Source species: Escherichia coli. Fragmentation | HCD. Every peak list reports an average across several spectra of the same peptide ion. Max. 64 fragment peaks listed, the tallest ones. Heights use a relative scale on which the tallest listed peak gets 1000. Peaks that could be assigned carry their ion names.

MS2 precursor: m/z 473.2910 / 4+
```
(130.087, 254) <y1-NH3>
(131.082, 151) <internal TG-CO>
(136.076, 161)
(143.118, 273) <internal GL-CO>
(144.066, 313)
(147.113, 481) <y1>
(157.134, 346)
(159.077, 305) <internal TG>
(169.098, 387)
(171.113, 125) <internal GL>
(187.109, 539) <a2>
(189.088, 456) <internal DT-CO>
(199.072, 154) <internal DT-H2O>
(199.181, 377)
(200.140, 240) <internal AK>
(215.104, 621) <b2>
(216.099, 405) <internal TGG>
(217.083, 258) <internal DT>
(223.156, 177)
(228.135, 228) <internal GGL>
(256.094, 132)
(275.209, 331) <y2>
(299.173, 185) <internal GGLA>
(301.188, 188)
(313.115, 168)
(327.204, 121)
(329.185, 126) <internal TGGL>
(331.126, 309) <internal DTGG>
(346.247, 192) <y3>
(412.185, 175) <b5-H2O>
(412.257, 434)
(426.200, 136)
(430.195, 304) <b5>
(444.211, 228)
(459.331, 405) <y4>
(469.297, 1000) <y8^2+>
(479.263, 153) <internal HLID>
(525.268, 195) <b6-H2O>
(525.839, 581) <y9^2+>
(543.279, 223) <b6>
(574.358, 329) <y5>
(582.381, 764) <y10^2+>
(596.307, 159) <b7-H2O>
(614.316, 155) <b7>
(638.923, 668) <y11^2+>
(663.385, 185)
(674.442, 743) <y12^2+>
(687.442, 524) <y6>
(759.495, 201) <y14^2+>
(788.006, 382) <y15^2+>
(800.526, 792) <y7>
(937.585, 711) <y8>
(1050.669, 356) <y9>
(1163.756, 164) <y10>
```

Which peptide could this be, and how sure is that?
  VDTGGLALLLHLIDLAKK (99%)

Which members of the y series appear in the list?
y1, y2, y3, y4, y5, y6, y7, y8, y9, y10, y11, y12, y14 and y15.